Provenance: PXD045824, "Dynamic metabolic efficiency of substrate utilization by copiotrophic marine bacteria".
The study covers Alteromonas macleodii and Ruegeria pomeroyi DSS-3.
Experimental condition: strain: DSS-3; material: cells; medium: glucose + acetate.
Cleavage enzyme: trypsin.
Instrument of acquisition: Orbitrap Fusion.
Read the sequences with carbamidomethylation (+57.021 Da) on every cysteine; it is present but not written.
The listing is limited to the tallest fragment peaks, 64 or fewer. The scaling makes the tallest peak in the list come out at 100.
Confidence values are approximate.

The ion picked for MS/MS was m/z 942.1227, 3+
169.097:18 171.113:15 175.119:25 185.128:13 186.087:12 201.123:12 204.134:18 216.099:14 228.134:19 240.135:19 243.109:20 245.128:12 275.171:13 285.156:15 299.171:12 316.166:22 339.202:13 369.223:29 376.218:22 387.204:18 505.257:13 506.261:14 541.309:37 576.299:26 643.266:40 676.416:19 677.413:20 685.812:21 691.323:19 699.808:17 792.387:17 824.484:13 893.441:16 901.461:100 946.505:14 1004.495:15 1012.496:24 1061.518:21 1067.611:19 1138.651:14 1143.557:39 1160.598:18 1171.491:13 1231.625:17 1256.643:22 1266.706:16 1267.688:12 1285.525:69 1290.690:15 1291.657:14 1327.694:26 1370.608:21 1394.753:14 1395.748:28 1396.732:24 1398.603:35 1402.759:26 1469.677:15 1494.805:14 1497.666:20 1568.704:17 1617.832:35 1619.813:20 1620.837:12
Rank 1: AFDCDRTSAFGGIVALNQPLDAETAGK
Reliability: very high, 99%
Close rivals: none
Mods: only the fixed ones; Formula: C121H190N34O42S; Calculated mass: 2823.3498 Da; Error: -1.2 ppm; Explained intensity: 49%; Bond coverage: 13 of 26; Neutral mass: 2823.346 Da; Stretches of unproven order: A1-F10, N17-Q18, P19-L20, G26-K27
Explained peaks: 171.113 is int(GI); 185.128 is int(AL); 204.134 is y2; 228.134 is int(LN); 243.109 is int(NQ); 275.171 is y3; 299.171 is int(ALN); 339.202 is int(QPL); 376.218 is y4; 505.257 is y5; 506.261 is y10-H2O^2; 576.299 is y6; 643.266 is b12^2; 691.323 is y7; 699.808 is b13^2; 901.461 is y9; 1012.496 is y10-NH3; 1143.557 is y11; 1171.491 is b10; 1256.643 is y12; 1285.525 is b12; 1327.694 is y13; 1370.608 is a13; 1398.603 is b13; 1469.677 is a14; 1497.666 is b14; 1568.704 is b15